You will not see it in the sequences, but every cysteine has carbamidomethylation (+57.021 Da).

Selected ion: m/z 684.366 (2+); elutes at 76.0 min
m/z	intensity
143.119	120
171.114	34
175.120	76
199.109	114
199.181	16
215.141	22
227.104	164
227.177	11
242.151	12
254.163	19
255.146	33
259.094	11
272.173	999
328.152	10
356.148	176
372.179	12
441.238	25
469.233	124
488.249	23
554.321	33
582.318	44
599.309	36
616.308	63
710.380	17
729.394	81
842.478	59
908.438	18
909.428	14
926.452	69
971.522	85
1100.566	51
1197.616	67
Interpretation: AVPEELLQTDPR (0.99)
PTMs: none
Cleavages seen: 9 of 11
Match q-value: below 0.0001
Peak labels:
143.119	120	a2
171.114	34	b2
175.120	76	y1
199.109	114	internal PE-CO
199.181	16	internal LL-CO
215.141	22	?
227.104	164	internal PE
227.177	11	internal LL
242.151	12	internal LQ
254.163	19	y2-H2O
255.146	33	y2-NH3
259.094	11	internal EE
272.173	999	y2
328.152	10	?
356.148	176	internal PEE
372.179	12	internal EEL
441.238	25	?
469.233	124	internal PEEL
488.249	23	y4
554.321	33	?
582.318	44	internal PEELL
599.309	36	y10^2
616.308	63	y5
710.380	17	internal PEELLQ
729.394	81	y6
842.478	59	y7
908.438	18	?
909.428	14	?
926.452	69	?
971.522	85	y8
1100.566	51	y9
1197.616	67	y10

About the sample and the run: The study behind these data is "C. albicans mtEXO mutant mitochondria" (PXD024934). Biological source: Candida albicans. Conditions of this sample: material: isolated mitochondria; extract: FASP trypsin digest. Digestion of the proteins employed trypsin. Instrument: LTQ Orbitrap Elite; fragmentation: HCD.